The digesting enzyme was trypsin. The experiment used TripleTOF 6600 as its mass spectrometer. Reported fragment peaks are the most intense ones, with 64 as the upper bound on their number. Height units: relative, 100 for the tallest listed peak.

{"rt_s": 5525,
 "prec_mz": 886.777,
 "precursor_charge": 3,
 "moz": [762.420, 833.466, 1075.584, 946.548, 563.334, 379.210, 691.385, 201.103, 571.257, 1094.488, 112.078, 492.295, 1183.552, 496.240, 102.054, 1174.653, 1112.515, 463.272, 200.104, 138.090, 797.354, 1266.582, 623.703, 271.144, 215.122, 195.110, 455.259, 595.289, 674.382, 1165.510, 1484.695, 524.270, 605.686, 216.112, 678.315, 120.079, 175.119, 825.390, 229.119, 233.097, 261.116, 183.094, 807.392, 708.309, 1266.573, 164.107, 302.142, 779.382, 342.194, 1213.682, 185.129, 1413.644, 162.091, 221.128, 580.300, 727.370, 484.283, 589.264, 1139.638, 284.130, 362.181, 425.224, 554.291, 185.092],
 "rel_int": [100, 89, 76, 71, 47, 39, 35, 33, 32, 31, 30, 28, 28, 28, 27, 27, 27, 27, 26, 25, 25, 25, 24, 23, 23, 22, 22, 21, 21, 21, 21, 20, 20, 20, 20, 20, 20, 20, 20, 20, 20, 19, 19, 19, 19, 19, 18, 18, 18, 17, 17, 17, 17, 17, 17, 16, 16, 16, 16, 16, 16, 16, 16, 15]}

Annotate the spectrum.
175.119 = y1 +R, 379.210 = y3 +FG, 492.295 = y4 +L, 563.334 = y5 +A, 691.385 = y6 +Q, 762.420 = y7 +A, 833.466 = y8 +A, 946.548 = y9 +L, 1075.584 = y10 +E, 1174.653 = y11 +V, 589.264 = b5, 825.390 = b7 +VH, 1112.515 = b10 +GTE, 1183.552 = b11 +A, 1413.644 = b13 +TE, 1484.695 = b14 +A, 362.181 = y3-NH3, 571.257 = b5-H2O, 807.392 = b7-H2O, 1094.488 = b10-H2O, 1165.510 = b11-H2O, 1266.582 = b12-H2O, 102.054 = a1, 233.097 = a2, 185.129 = internal LA, 200.104 = internal AQ, 229.119 = internal VE, 120.079 = immonium F

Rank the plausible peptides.
#1 EMTNLVHGTEATEAVELAAQALFGR, 99%